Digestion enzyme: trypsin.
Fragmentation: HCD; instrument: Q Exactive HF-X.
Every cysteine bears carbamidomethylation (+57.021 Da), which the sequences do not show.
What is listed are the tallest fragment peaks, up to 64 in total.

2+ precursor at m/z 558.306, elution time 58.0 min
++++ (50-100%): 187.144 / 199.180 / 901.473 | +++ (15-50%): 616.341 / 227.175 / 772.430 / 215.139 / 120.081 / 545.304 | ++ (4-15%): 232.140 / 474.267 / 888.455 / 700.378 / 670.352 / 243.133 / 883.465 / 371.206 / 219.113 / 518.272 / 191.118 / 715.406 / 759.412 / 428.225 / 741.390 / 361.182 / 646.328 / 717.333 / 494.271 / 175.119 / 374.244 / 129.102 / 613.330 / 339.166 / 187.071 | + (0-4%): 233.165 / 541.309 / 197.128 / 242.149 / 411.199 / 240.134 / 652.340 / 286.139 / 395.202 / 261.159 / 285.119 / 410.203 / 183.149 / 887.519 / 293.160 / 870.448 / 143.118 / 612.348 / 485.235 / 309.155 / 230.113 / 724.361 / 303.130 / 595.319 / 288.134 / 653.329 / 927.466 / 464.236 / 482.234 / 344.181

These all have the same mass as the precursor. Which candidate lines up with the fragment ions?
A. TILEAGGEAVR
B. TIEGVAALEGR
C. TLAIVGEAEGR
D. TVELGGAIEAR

Choice B (TIEGVAALEGR). b and y ions matched: 4 for A, 11 for B, 5 for C and 3 for D.

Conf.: confident
Peak identities: [(175.119, "y1"), (187.071, "internal EG"), (187.144, "a2"), (197.128, "b2-H2O"), (215.139, "b2"), (232.140, "y2"), (242.149, "internal VAA"), (243.133, "internal IE"), (286.139, "internal EGV"), (344.181, "b3"), (361.182, "y3"), (474.267, "y4"), (545.304, "y5"), (616.341, "y6"), (715.406, "y7"), (772.430, "y8"), (883.465, "y9-H2O"), (901.473, "y9")]